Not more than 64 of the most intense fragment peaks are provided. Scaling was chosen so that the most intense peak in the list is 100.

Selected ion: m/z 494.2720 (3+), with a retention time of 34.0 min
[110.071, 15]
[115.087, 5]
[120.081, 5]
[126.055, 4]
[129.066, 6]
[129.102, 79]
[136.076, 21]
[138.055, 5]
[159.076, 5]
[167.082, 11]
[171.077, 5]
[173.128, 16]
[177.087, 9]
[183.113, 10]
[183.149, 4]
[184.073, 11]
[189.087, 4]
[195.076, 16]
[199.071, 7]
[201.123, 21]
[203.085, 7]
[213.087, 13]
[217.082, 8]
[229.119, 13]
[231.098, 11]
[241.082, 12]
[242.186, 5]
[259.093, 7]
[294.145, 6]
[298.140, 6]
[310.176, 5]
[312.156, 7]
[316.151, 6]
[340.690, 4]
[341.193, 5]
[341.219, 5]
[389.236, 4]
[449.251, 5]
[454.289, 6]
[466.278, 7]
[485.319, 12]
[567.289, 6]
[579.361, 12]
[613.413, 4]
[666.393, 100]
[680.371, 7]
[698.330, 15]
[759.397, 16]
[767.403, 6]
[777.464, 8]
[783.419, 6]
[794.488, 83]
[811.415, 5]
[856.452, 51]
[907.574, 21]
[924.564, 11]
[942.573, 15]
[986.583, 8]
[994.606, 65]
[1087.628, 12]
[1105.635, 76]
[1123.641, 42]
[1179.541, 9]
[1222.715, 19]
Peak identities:
- y2, 310.18
- y3, 466.28
- y4, 579.36
- y5, 666.39
- y6, 794.49
- y7, 907.57
- y7++, 454.29
- y8, 994.61
- y9, 1123.64
- y10, 1222.72
- b2, 259.09
- y3-NH3, 449.25
- y6-NH3, 777.46
- y6-NH3++, 389.24
- y9-H2O, 1105.64
- b2-H2O, 241.08
- a2, 231.10
- internal-SL-CO, 173.13
- internal-SL-H2O, 183.11
- internal-ES-CO, 189.09
- internal-ES-H2O, 199.07
- internal-SL, 201.12
- internal-ES, 217.08
- internal-EV, 229.12
- internal-LK, 242.19
- internal-VES-H2O, 298.14
- internal-VES, 316.15
- internal-KSIR, 485.32
- immonium Y, 136.08
Putative peptide: EEVESLKSIRKY (confidence 0.99)
Elemental formula: C65H109N17O22
Precursor error: +0.6 ppm
Bond coverage: 9 of 11
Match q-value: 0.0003
Precursor neutral mass: 1479.794 Da
Order taken from the database: K11-Y12
Likely co-fragmented peptide: MPSRPELSA, 2+, precursor 494.25. Ions: y2 177.09, b6 698.33, y7 759.40, b7 811.42, y8 856.45

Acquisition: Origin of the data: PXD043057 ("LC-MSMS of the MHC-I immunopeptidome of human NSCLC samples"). The sample comes from Homo sapiens. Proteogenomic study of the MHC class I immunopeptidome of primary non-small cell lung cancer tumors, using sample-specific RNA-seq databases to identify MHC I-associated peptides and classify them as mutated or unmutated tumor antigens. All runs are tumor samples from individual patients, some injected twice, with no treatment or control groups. The sample: material: lung tumor tissue; clinical group: non-small cell lung carcinoma; extract: MHC class I immunoprecipitation (W6/32), eluted peptides. No enzymatic digestion preceded the measurement of these peptides. The instrument was orbitrap.